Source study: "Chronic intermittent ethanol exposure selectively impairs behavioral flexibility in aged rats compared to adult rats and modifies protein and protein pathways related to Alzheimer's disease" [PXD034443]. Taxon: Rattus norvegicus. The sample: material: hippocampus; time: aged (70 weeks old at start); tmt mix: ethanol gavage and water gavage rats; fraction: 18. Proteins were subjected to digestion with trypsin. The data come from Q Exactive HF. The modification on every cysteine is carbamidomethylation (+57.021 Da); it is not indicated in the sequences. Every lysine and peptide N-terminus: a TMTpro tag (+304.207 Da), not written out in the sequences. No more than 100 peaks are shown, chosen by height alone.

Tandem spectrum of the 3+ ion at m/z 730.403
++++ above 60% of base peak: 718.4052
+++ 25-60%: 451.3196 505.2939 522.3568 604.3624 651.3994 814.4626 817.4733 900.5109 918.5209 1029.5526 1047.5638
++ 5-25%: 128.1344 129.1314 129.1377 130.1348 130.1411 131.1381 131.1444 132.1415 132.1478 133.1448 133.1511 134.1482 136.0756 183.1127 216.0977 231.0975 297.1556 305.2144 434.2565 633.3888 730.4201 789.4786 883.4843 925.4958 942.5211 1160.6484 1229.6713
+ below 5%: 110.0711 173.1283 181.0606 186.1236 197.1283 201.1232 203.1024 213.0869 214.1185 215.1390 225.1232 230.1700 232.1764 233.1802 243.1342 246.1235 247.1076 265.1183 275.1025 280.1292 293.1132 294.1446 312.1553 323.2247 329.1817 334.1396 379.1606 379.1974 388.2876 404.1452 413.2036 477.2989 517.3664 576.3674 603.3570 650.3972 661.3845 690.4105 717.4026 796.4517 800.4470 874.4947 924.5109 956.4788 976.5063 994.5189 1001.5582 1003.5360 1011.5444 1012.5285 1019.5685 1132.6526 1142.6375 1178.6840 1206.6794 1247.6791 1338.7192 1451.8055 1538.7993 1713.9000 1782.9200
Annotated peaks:
ion	m/z
y1	451.3196
y2	522.3568
y3	651.3994
y4	814.4626
y5	942.5211
y6	1029.5526
y7	1142.6375
b1	434.2565
b2	505.2939
b3	604.3624
b4	718.4052
b5	817.4733
b6	918.5209
b7	1047.5638
b8	1160.6484
b9	1247.6791
b11	1538.7993
y3-H2O	633.3888
y4-H2O	796.4517
y5-H2O	924.5109
y5-NH3	925.4958
y6-H2O	1011.5444
y6-NH3	1012.5285
b5-NH3	800.4470
b6-H2O	900.5109
b9-H2O	1229.6713
a2	477.2989
a3	576.3674
a4	690.4105
a5	789.4786
a7	1019.5685
a8	1132.6526
internal VT-CO	173.1283
internal VT-H2O	183.1127
internal VN-CO	186.1236
internal VT	201.1232
internal TE-CO	203.1024
internal TE-H2O	213.0869
internal VN	214.1185
internal EI-CO	215.1390
internal SQ	216.0977
internal EI-H2O	225.1232
internal TE	231.0975
internal EI	243.1342
internal YE-CO	265.1183
internal YE-H2O	275.1025
internal YE	293.1132
internal ISQ	329.1817
internal SQY	379.1606
imm. Y	136.0756
whole tag	305.2144
tag reporter	128.1344
tag reporter	129.1314
tag reporter	129.1377
tag reporter	130.1348
tag reporter	130.1411
tag reporter	131.1381
tag reporter	131.1444
tag reporter	132.1415
tag reporter	132.1478
tag reporter	133.1448
tag reporter	133.1511
tag reporter	134.1482
Best candidate: EAVNVTEISQYEAK
Match confidence: 0.99
PTMs: only the fixed ones
Chemical formula: C84[13C]14H159N19[15N]4O32
Explained intensity: 90%
Organism: Rattus norvegicus
Order not shown by the fragments: none